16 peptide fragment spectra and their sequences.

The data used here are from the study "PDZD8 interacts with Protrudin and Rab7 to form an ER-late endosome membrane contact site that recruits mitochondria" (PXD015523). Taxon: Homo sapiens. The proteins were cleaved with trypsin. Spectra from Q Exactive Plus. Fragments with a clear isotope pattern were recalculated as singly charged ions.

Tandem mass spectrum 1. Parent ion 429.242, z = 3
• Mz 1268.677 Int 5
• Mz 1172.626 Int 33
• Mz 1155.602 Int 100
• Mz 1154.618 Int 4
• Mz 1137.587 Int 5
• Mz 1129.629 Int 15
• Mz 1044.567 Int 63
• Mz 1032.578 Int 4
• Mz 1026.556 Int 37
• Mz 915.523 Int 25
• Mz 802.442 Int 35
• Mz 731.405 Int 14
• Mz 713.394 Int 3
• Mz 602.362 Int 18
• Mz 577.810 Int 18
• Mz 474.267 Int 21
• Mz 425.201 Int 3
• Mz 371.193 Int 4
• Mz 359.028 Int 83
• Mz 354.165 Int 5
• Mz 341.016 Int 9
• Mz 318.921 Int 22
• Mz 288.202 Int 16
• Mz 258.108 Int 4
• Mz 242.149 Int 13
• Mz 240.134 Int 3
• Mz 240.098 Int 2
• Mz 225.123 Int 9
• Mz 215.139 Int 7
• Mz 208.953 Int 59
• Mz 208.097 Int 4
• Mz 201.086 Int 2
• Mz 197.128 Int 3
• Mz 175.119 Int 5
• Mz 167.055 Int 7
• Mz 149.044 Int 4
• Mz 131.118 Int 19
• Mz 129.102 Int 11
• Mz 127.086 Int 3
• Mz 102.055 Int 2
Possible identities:
1. LQELAEKGELR, probability 99%
Chemical formula: C55H96N16O19
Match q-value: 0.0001
Observed mass: 1284.704 Da
What each peak is:
1155.60: y10-NH3
1044.57: y9
1026.56: y9-H2O
802.44: y7
1172.63: y10
915.52: y8
474.27: y4
577.81: y10-H2O++
602.36: y5
288.20: y2
731.41: y6
242.15: b2
225.12: b2-NH3
175.12: y1
354.17: b3-NH3
1154.62: y10-H2O
371.19: b3
258.11: internal QE
713.39: y6-H2O
102.06: E immonium
201.09: internal AE
240.10: internal QE-H2O

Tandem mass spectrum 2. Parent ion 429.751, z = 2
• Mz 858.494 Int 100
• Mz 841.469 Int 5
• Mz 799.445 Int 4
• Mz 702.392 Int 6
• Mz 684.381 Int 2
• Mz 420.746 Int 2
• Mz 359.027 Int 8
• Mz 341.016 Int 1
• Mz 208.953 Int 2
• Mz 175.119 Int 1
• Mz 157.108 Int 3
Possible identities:
1. RPPIGYR, probability 90%
Chemical formula: C39H63N13O9
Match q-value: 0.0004
Observed mass: 857.487 Da
What each peak is:
858.49: p
702.39: y6
157.11: y1-H2O
420.75: p-H2O++
684.38: b6
175.12: y1

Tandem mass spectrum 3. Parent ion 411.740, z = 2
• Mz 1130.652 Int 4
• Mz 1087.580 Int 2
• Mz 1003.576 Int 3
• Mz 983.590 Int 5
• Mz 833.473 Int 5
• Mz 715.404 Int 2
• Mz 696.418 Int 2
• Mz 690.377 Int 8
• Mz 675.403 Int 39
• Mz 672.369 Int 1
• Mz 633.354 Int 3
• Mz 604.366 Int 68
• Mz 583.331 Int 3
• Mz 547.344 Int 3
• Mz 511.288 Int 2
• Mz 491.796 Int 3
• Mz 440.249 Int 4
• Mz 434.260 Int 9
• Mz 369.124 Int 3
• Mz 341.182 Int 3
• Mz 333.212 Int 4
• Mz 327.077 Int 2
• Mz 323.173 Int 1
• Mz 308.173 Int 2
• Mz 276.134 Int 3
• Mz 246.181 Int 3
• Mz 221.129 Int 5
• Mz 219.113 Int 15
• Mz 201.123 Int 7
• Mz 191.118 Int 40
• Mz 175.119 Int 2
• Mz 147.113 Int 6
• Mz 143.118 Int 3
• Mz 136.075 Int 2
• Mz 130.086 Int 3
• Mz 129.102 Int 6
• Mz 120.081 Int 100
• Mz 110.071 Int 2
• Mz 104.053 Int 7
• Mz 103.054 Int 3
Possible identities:
1. FAGLTSVK, probability 99%
Chemical formula: C38H63N9O11
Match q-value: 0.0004
Observed mass: 821.465 Da
What each peak is:
120.08: F immonium
604.37: y6
191.12: a2
675.40: y7
219.11: b2
434.26: y4
129.10: y1-H2O
147.11: y1
333.21: y3
276.13: b3
246.18: y2
130.09: y1-NH3
547.34: y5

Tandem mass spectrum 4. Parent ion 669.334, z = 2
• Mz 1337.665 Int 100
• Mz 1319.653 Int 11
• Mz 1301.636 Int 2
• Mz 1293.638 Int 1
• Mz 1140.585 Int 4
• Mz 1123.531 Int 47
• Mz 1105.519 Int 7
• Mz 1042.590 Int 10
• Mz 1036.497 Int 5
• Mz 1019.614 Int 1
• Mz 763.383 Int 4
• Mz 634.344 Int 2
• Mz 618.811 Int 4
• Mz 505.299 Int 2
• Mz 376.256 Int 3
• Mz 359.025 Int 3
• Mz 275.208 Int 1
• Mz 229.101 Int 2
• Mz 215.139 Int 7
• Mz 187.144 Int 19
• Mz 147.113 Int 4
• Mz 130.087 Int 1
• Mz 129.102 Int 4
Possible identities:
1. M(ox)EIKEGEETKK, probability 90%
Chemical formula: C55H96N14O22S
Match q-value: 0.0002
Observed mass: 1336.653 Da
What each peak is:
1337.67: p
129.10: y1-H2O
147.11: y1
376.26: y3
634.34: y5
505.30: y4
130.09: y1-NH3
275.21: y2

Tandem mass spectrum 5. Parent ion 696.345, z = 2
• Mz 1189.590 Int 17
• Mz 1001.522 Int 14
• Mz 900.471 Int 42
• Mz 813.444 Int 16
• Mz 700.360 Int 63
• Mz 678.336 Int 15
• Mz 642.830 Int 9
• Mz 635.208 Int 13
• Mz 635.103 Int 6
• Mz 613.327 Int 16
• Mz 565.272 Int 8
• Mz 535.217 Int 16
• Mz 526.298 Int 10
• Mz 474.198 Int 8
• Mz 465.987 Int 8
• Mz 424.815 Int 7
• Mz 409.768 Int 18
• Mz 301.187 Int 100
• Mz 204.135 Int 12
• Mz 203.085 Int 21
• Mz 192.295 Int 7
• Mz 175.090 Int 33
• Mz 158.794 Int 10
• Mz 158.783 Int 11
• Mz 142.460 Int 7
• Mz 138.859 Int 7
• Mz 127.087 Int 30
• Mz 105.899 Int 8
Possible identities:
1. AMSTTSISSPQPGK, probability 99%
Chemical formula: C57H98N16O22S
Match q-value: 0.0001
Observed mass: 1390.675 Da
What each peak is:
301.19: y3
700.36: y7
900.47: y9
175.09: a2
203.09: b2
1189.59: y12
613.33: y6
813.44: y8
1001.52: y10
204.14: y2
526.30: y5
474.20: b5-H2O

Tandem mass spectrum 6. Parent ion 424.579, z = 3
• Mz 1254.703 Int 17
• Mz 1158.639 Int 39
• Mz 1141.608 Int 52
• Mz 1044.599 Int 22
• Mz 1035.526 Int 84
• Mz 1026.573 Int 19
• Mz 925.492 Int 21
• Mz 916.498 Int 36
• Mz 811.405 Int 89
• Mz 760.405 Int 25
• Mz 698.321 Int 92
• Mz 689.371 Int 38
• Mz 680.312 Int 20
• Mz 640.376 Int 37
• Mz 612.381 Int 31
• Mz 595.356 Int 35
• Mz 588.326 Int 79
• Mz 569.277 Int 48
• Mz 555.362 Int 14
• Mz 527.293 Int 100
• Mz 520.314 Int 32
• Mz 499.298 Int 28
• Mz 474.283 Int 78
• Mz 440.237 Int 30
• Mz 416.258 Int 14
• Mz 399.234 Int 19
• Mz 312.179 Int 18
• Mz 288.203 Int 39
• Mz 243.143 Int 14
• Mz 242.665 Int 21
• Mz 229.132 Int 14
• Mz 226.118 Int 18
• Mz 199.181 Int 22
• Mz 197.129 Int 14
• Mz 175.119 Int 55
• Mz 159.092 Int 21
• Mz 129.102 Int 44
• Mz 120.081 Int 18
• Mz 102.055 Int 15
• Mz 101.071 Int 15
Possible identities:
1. INKGVATNWLR, probability 99%
Chemical formula: C57H94N18O15
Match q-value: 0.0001
Observed mass: 1270.715 Da
What each peak is:
588.33: y4
474.28: y3
175.12: y1
1141.61: y10-NH3
288.20: y2
1158.64: y10
689.37: y5
916.50: y8
760.41: y6
1044.60: y9
159.09: W immonium
399.23: internal NKGV
1026.57: y9-H2O
229.13: y3-NH3++

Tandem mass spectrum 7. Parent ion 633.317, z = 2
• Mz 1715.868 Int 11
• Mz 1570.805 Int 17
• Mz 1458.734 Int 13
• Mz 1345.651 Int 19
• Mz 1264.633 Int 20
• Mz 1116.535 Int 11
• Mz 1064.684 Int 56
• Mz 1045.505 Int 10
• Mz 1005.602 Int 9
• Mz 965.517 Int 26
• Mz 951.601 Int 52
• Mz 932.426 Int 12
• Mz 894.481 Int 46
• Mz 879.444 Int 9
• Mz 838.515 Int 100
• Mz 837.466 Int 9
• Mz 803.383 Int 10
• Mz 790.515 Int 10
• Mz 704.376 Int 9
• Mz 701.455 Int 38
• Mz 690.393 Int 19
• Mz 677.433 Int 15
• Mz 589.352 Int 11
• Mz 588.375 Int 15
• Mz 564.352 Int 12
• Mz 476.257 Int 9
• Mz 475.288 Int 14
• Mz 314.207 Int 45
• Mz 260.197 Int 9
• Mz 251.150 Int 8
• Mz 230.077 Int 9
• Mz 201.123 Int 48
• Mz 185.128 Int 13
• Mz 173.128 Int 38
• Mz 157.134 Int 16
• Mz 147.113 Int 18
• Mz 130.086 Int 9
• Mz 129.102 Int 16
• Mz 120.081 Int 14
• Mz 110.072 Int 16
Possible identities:
1. GDGAAGFTLPGFR, probability 99%
Chemical formula: C57H84N16O17
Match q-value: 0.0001
Observed mass: 1264.619 Da
What each peak is:
894.48: y8
965.52: y9
690.39: y6
120.08: F immonium
589.35: y5
230.08: b3
837.47: y7
476.26: y4

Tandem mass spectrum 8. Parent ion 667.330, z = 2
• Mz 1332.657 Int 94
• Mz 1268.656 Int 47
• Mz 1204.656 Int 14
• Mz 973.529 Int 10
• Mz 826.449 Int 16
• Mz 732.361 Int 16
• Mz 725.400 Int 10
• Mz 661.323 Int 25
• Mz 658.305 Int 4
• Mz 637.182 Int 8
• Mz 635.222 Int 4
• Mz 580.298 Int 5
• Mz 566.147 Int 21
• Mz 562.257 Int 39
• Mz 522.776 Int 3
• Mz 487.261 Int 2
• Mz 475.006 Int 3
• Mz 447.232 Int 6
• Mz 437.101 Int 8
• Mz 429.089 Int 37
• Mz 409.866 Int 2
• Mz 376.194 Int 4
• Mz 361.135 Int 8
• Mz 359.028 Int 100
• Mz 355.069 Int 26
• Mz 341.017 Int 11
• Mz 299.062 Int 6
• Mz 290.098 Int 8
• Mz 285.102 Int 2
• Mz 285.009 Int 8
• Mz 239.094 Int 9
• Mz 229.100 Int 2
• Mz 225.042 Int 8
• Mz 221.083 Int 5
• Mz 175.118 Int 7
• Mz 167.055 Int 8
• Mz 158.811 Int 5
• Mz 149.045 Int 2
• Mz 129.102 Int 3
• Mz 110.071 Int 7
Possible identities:
1. SSDAFTTQHALR, probability 90%
Chemical formula: C56H88N18O20
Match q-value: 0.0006
Observed mass: 1332.645 Da
What each peak is:
826.45: y7
973.53: y8
725.40: y6
361.14: b4
290.10: b3
110.07: H immonium
175.12: y1
580.30: y10++
522.78: y9++
487.26: y8++

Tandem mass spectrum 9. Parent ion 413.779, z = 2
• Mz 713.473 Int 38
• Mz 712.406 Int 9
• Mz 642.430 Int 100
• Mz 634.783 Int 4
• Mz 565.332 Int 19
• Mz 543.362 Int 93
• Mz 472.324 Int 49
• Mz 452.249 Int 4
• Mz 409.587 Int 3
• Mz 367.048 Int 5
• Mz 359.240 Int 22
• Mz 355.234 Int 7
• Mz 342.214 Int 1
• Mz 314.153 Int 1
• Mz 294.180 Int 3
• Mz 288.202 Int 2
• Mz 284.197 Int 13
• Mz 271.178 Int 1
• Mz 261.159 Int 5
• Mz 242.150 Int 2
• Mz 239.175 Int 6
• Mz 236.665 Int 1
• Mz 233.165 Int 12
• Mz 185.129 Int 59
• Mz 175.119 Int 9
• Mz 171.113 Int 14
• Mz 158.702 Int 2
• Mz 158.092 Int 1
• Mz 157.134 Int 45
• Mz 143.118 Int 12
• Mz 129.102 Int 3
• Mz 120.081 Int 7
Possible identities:
1. LAVAIALR, probability 99%
Chemical formula: C38H71N11O9
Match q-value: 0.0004
Observed mass: 825.543 Da
What each peak is:
642.43: y6
543.36: y5
185.13: b2
472.32: y4
157.13: a2
713.47: y7
359.24: y3
171.11: internal AV
284.20: b3
143.12: internal AV-CO
175.12: y1
355.23: b4
288.20: y2
242.15: internal AVA
342.21: y3-NH3
236.67: y4++
271.18: y2-NH3
158.09: y1-NH3

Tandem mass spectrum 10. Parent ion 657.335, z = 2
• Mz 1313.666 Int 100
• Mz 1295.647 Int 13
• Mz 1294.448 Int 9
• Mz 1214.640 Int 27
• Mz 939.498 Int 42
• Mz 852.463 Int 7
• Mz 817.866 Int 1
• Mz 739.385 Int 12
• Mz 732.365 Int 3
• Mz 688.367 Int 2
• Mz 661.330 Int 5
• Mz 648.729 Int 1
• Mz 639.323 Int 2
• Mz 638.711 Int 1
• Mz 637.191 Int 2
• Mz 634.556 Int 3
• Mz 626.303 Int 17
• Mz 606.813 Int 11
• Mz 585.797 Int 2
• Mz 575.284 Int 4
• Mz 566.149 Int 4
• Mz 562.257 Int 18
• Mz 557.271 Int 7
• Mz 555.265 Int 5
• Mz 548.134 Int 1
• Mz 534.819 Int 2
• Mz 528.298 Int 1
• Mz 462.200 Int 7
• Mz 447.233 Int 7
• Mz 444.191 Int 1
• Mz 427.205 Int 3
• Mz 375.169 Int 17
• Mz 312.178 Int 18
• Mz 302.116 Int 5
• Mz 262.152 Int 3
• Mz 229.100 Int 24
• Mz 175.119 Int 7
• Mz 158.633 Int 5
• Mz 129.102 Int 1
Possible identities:
1. TLC(cam)SHVAAEGLR, probability 90%
Chemical formula: C54H92N18O18S
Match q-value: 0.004
Observed mass: 1312.655 Da
What each peak is:
1313.67: p
939.50: y9
375.17: b3
606.81: y11++
175.12: y1
852.46: y8
462.20: b4
444.19: b4-H2O

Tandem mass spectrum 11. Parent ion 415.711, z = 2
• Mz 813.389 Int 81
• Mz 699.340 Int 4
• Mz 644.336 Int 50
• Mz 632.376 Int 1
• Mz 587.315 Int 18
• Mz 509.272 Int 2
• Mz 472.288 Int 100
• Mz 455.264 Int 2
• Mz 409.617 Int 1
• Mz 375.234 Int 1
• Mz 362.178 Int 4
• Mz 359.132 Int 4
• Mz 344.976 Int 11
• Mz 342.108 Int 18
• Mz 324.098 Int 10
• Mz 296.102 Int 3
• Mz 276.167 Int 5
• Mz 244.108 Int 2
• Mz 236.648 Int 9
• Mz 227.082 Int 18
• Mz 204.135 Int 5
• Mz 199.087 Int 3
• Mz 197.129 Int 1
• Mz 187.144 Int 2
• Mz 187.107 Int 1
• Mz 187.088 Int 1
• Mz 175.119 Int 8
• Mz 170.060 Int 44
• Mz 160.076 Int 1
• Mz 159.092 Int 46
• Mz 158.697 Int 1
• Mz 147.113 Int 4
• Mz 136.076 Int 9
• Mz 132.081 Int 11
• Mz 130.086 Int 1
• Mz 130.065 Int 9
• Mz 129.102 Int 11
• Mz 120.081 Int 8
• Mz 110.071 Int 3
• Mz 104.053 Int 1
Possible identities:
1. WGDPVTR, probability 99%
Chemical formula: C37H55N11O11
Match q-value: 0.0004
Observed mass: 829.407 Da
What each peak is:
472.29: y4
644.34: y6
159.09: W immonium
587.32: y5
236.65: y4++
175.12: y1
276.17: y2
359.13: b3
244.11: b2
455.26: y4-NH3
197.13: internal PV
375.23: y3

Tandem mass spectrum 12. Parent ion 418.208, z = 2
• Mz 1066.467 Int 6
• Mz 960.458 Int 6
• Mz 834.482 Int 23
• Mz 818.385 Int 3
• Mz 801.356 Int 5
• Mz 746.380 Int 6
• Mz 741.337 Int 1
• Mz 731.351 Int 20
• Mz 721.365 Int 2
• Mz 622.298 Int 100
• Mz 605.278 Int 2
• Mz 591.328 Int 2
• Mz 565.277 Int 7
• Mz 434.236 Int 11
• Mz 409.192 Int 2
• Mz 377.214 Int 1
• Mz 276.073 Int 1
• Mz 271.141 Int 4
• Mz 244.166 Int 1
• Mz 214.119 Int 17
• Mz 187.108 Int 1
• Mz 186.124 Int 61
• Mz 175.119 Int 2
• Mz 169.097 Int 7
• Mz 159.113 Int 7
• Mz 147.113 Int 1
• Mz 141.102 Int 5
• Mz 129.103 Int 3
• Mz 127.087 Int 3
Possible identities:
1. NVGMGTTR, probability 99%
Chemical formula: C32H58N12O12S
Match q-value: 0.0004
Observed mass: 834.401 Da
What each peak is:
622.30: y6
186.12: a2
214.12: b2
434.24: y4
565.28: y5
271.14: b3
175.12: y1
721.37: y7
377.21: y3

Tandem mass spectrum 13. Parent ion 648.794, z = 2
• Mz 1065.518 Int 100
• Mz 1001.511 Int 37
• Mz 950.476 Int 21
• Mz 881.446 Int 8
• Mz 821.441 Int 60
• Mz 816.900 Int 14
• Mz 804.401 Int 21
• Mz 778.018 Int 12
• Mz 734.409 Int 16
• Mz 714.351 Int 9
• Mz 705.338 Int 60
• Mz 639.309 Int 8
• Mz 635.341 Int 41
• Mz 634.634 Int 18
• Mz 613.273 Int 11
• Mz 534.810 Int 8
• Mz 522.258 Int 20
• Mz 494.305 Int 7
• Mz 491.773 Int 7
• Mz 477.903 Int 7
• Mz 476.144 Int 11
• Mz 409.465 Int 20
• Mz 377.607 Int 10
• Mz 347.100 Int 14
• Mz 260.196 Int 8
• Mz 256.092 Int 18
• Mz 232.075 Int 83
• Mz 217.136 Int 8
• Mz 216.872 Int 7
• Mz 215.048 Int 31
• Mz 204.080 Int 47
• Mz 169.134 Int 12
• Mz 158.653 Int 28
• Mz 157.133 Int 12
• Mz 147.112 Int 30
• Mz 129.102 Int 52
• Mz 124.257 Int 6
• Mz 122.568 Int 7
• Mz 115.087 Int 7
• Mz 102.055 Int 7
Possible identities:
1. AC(cam)DESVLM(ox)DLK, probability 99%
Chemical formula: C52H89N13O21S2
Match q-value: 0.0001
Observed mass: 1295.573 Da
What each peak is:
1065.52: y9
232.08: b2
821.44: y7
129.10: y1-H2O
204.08: a2
635.34: y5
1001.51: y9-CH4SO
147.11: y1
950.48: y8
522.26: y4
734.41: y6
347.10: b3
613.27: y10++
476.14: b4
260.20: y2
102.06: E immonium

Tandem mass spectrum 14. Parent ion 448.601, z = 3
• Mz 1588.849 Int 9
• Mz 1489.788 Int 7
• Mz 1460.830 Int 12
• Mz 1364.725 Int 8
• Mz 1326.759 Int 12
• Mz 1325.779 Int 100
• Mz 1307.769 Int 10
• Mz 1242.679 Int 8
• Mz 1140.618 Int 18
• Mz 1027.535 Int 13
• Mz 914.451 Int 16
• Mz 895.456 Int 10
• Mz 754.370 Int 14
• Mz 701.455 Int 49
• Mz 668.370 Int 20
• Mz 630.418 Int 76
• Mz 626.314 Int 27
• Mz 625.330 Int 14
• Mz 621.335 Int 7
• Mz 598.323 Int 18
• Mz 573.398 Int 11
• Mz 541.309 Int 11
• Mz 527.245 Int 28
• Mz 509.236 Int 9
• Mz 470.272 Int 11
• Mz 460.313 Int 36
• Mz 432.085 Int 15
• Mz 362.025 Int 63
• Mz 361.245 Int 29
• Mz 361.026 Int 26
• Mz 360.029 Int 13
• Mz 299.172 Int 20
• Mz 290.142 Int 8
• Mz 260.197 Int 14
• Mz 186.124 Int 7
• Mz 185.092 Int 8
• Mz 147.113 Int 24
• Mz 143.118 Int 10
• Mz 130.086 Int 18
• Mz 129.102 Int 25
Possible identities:
1. QTGKEVAGLVTLK, probability 99%
Chemical formula: C59H106N16O19
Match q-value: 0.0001
Observed mass: 1342.781 Da
What each peak is:
630.42: y6
701.46: y7
460.31: y4
361.25: y3
527.25: b5-NH3
626.31: b6-NH3
129.10: y1-H2O
147.11: y1
130.09: y1-NH3
260.20: y2
754.37: b8-NH3
625.33: b6-H2O
573.40: y5
186.12: internal GK

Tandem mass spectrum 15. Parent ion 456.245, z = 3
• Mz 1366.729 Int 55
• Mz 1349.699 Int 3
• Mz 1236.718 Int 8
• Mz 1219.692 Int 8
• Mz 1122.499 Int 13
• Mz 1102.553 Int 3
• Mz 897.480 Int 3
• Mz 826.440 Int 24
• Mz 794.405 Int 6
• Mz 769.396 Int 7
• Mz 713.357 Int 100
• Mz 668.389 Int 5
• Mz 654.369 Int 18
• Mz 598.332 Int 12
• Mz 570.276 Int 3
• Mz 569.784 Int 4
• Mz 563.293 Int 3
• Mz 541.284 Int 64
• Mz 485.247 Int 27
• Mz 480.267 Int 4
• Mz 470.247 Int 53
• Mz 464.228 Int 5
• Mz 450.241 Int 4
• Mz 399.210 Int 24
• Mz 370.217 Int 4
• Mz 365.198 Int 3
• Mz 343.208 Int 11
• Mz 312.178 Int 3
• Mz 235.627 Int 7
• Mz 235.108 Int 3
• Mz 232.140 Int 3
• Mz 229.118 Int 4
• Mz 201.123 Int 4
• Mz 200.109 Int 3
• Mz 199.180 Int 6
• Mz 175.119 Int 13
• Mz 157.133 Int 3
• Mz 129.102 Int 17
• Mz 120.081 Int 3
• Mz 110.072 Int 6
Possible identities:
1. RNVDLDLAASHR, probability 99%
Chemical formula: C56H95N21O19
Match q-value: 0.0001
Observed mass: 1365.713 Da
What each peak is:
713.36: b6
541.28: y5
470.25: y4
485.25: b4
826.44: b7
399.21: y3
654.37: y6
175.12: y1
598.33: b5
235.63: y4++
769.40: y7
110.07: H immonium
229.12: internal DL
201.12: internal DL-CO
370.22: b3
450.24: p-H2O+++
897.48: b8
312.18: y2
200.11: y3++

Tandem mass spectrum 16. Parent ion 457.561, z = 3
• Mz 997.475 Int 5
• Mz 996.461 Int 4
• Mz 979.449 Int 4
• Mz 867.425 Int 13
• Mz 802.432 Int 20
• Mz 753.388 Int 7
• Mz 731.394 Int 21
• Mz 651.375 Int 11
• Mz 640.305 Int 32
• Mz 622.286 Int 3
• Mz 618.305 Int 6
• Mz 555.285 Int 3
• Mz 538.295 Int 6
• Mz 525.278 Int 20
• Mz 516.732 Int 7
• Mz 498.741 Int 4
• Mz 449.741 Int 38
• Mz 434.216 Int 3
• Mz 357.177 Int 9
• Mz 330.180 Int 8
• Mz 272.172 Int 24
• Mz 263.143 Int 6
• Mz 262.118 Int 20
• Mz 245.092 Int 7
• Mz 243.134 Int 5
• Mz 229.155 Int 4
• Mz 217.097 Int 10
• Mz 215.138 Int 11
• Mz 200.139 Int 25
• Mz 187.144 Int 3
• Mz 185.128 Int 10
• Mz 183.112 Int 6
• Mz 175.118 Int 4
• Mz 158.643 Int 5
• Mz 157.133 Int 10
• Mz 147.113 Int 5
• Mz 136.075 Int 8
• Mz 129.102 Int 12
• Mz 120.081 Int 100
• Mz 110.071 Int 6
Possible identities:
1. FNIENIDGPHSK, probability 99%
Chemical formula: C60H91N17O20
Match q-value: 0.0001
Observed mass: 1369.661 Da
What each peak is:
120.08: F immonium
640.31: y6
262.12: b2
525.28: y5
867.43: y8
129.10: y1-H2O
215.14: internal IE-CO
357.18: internal NIE
245.09: b2-NH3
753.39: y7
263.14: y5++
110.07: H immonium
243.13: internal IE
147.11: y1
498.74: y9++
979.45: y9-NH3
434.22: y8++
555.29: y10++
622.29: y6-H2O